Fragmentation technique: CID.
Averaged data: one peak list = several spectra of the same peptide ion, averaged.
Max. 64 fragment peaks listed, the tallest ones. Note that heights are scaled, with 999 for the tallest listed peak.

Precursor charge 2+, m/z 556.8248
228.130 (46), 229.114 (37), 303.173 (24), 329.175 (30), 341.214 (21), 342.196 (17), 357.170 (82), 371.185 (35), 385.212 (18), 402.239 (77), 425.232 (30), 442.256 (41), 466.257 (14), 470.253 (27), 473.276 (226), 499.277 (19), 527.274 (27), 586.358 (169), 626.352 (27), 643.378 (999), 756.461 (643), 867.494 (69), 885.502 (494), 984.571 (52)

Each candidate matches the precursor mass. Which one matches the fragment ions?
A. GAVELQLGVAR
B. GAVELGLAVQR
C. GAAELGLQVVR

The peptide is GAVELGLAVQR (B). Matched ions (b and y): 9 for A, 12 for B and 1 for C.

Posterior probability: 0.99
Peak annotations:
228.130  b3
229.114  int VE
303.173  y2
329.175  a4
341.214  int GLAV
342.196  int VEL
357.170  b4
385.212  y3-NH3
402.239  y3
442.256  a5
470.253  b5
473.276  y4
499.277  a6
527.274  b6
586.358  y5
626.352  y6-NH3
643.378  y6
756.461  y7
867.494  y8-H2O
885.502  y8
984.571  y9